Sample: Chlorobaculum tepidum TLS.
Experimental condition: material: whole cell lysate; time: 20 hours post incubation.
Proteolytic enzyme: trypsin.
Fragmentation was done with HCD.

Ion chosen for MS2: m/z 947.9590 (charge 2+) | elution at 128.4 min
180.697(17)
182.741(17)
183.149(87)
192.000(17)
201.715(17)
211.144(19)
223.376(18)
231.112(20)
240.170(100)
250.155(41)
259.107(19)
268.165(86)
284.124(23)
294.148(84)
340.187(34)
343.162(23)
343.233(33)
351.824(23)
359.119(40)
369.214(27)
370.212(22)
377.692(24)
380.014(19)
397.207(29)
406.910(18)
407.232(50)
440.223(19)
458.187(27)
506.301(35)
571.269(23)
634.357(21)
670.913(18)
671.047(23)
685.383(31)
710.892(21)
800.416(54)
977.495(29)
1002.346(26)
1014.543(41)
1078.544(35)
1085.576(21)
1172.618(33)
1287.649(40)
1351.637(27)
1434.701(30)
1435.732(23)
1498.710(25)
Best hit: GPIEFDSATIDDQVLM[Oxidation]K
Probability: 0.99
Modified residues: oxidation on M16
Calculated monoisotopic mass: 1893.9030 Da
Intensity explained: 66%
Cleavages seen: 9 of 16
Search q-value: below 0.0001
From protein: Glutamate--tRNA ligase (gltX, Q9F724)
Species: Chlorobaculum tepidum
Measured neutral mass: 1893.903 Da
Residues the ladder does not order: G1-I3, D6-A8, I10-D12, M16-K17
Peak identities:
- y2 +M[Oxidation]K, 294.148
- y3 +L, 407.232
- y4 +V, 506.301
- y5 +Q, 634.357
- y8 +IDD, 977.495
- y9 +T, 1078.544
- y12 +DSA, 1351.637
- y13 +F, 1498.710
- b3 +GPI, 268.165
- b4 +E, 397.207
- y3-CH4SO, 343.233
- y6-CH4SO, 685.383
- y7-CH4SO, 800.416
- y9-CH4SO, 1014.543
- y10-CH4SO, 1085.576
- y11-CH4SO, 1172.618
- y12-CH4SO, 1287.649
- y13-CH4SO, 1434.701
- b3-H2O, 250.155
- a3, 240.170
- a4, 369.214
- internal PIE, 340.187
- internal DQV, 343.162
- internal DDQ, 359.119
- internal DDQV, 458.187